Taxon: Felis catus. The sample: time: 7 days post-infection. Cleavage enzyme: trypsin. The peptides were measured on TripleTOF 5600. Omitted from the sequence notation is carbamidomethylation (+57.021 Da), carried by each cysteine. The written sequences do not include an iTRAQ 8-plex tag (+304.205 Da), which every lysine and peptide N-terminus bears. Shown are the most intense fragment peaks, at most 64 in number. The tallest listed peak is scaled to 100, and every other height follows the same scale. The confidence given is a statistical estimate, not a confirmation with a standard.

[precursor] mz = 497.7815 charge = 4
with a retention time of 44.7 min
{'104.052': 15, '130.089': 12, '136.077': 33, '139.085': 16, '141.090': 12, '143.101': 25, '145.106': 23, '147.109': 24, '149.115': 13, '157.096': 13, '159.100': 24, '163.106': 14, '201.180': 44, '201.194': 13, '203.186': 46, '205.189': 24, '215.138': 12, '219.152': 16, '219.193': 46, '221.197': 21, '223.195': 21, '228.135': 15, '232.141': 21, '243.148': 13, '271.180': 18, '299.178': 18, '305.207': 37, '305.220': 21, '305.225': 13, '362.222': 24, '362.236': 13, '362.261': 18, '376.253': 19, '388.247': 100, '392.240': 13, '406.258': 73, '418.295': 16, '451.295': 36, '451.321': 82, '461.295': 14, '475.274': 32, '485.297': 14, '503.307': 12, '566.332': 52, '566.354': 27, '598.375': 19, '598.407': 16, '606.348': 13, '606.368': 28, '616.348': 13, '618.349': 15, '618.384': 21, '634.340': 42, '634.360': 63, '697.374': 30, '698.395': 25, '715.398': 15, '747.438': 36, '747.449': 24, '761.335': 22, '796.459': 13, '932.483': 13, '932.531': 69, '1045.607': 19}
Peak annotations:
* 451.321 = y1 +K
* 566.354 = y2 +D
* 697.374 = y3 +M
* 796.459 = y4 +V
* 406.258 = b1 +T
* 503.307 = b2 +P
* 634.360 = b3 +M
* 747.438 = b4 +I
* 932.531 = b7 +AGG
* 1045.607 = b8 +L
* 485.297 = b2-H2O
* 616.348 = b3-H2O
* 606.368 = a3
* 228.135 = int(GGL)
* 104.052 = Imm-M
Putative peptide: TPMIAGGLFVMDK
How sure: 99%
Modified residues: only the fixed ones; Theoretical neutral mass: 1987.1096 Da; Mass error: -6.4 ppm; Intensity explained: 31%; Cleavages seen: 10 of 12; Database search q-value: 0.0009; Organism: Felis catus